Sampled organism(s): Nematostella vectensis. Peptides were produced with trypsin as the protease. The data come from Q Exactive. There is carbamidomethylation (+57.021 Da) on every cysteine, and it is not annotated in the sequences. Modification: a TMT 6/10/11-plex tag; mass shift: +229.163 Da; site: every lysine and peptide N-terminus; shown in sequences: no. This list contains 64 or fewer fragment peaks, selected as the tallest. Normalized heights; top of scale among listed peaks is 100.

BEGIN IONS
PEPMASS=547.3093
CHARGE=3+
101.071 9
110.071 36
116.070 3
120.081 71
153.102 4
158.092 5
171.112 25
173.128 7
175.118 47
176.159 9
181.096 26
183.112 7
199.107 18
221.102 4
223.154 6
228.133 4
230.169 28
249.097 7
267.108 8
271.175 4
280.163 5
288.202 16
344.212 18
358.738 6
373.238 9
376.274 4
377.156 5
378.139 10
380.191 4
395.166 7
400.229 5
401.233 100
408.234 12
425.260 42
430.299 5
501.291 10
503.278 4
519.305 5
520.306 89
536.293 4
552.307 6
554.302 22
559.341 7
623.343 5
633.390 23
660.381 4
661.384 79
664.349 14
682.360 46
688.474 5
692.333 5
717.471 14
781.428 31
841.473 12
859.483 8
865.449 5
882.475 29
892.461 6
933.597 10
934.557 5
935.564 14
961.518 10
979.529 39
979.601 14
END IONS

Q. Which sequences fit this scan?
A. NGFLPTVQEHLR
Conf.: 0.99

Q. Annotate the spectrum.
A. immonium Q = 101.071, immonium H = 110.071, immonium F = 120.081, y1-NH3 = 158.092, int(PT-CO) = 171.112, y1 = 175.118, int(PT-H2O) = 181.096, int(PT) = 199.107, int(VQ) = 228.133, tag ion = 230.169, int(EH-H2O) = 249.097, int(EH) = 267.108, y2-NH3 = 271.175, y2 = 288.202, b1 = 344.212, a2 = 373.238, int(QEH-H2O) = 377.156, int(EHL) = 380.191, int(QEH) = 395.166, b2 = 401.233, y3-NH3 = 408.234, y3 = 425.260, a3 = 520.306, y4-H2O = 536.293, y4 = 554.302, a4 = 633.390, b4 = 661.384, y5-H2O = 664.349, y5 = 682.360, int(PTVQEH) = 692.333, y6 = 781.428, b6-H2O = 841.473, b6 = 859.483, y7-NH3 = 865.449, y7 = 882.475, y8-H2O = 961.518, y8 = 979.529

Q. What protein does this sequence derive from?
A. Myotrophin (NEMVEDRAFT_v1g236771, A7RZ60), residues 20 to 31.

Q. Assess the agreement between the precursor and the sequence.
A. The m/z calculates to 547.3088, so the error is +1.0 ppm.

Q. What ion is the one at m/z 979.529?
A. m/z 979.529 is y8: the last 8 residues (PTVQEHLR), charge 1+.

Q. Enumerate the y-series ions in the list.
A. y1, y2, y3, y4, y5, y6, y7 and y8.